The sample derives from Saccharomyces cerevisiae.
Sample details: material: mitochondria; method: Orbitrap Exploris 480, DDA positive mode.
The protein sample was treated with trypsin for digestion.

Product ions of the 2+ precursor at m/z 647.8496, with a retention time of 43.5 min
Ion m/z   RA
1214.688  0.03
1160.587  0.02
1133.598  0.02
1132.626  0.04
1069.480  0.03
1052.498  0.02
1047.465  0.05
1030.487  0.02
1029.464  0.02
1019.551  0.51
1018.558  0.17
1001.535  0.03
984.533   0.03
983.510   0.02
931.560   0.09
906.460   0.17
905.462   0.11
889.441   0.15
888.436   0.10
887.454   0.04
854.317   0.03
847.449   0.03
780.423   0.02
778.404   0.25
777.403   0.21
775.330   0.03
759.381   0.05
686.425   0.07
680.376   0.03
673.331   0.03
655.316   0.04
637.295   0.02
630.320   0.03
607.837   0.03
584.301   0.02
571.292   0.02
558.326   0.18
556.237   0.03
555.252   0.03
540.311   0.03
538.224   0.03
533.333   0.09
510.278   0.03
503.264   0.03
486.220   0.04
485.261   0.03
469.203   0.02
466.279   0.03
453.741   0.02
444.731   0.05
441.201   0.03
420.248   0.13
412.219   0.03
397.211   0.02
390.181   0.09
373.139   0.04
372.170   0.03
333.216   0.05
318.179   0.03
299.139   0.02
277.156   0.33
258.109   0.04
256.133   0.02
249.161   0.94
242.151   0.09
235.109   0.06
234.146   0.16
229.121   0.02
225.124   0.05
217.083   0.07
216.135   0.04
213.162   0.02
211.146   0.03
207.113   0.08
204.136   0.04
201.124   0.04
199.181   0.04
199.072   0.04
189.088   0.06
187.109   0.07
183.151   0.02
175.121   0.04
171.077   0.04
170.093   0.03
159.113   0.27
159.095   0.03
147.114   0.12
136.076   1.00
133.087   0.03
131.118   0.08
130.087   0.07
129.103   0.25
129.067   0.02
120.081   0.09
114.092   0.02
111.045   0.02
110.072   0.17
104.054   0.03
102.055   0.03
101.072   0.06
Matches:
  YILQEDLSVSK, 99%
Molecular formula: C58H95N13O20 | Mass error: +2.3 ppm | Intensity explained: 52% | Cleavages seen: 8 of 10 | Protein: 3-hydroxy-3-methylglutaryl-coenzyme A reductase 1 (HMG1, P12683) | Neutral mass: 1293.685 Da | Stretches of unproven order: Y1-I2, E5-D6
Ions assigned: 101.072 imm Q; 102.055 imm E; 129.103 y1-H2O; 130.087 y1-NH3; 136.076 imm Y; 147.114 y1; 159.113 int(SV-CO); 187.109 int(SV); 201.124 int(LS); 216.135 y2-H2O; 229.121 int(DL); 234.146 y2; 242.151 int(LQ); 249.161 a2; 258.109 int(QE); 277.156 b2; 333.216 y3; 373.139 int(QED); 420.248 y4; 486.220 int(LQED); 533.333 y5; 630.320 b5-NH3; 777.403 y7; 887.454 y8-H2O; 888.436 y8-NH3; 905.462 y8